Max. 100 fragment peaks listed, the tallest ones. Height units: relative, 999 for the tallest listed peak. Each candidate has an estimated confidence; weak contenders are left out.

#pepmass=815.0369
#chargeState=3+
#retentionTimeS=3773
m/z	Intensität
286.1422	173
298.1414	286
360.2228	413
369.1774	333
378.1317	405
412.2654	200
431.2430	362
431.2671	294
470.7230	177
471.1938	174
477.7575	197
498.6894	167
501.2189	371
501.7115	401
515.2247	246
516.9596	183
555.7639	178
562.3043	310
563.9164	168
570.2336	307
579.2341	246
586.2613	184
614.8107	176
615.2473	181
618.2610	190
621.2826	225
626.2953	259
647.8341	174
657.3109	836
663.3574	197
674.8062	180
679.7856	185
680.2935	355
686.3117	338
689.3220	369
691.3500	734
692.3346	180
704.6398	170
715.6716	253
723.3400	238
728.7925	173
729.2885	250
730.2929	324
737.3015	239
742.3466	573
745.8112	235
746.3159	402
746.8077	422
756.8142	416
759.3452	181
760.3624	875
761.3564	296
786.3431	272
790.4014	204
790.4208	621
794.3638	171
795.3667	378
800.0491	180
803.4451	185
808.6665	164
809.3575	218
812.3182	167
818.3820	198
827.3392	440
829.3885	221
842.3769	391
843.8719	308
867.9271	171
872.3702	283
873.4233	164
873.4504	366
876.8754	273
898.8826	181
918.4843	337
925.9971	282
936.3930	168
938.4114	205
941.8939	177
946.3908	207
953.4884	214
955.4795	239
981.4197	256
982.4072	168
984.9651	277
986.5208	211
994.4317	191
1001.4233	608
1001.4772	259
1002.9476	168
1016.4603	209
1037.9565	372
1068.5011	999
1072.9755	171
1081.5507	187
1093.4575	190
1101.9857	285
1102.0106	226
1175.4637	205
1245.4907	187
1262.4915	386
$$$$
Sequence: LRGDDEEGEC[+71.0371]SIDYVEMAVNK (0.99)
Precursor error: +8.6 ppm
Protein match: Cytosolic 10-formyltetrahydrofolate dehydrogenase (ALDH1L1, O75891)
Position in protein: 395-415
Neutral mass: 2442.089 Da
Order not fixed by the main ion series: L1-E6, E7-G8, V19-K21
Explained peaks:
1068.5011,y9
691.3500,y6
790.4208,y7
1001.4233,b9
827.3392,b14++
360.2228,y3
746.3159,b13++ iso1
1262.4915,b11
501.2189,b9++
686.3117,b6
562.3043,y5
431.2671,y4
872.3702,b8
876.8754,b15++
786.3431,y13++
626.2953,y11-NH3++
579.2341,b10-H2O++
737.3015,b13-NH3++
745.8112,b13++
809.3575,prec-NH3+++
953.4884,y8
1175.4637,b10
1245.4907,b11-NH3
679.7856,b12-NH3++

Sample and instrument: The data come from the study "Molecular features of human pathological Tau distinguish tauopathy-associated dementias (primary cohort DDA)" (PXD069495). Derived from Homo sapiens. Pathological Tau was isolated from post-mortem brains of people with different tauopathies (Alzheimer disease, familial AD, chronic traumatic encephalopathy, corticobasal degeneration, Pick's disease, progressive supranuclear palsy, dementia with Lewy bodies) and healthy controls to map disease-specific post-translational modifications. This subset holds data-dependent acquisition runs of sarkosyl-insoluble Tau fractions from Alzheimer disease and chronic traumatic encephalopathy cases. Recorded for this sample: material: cerebral cortex; clinical group: chronic traumatic encephalopathy; extract: sarkosyl-insoluble fraction. Protein cleavage by trypsin. The spectra were recorded on timsTOF Pro.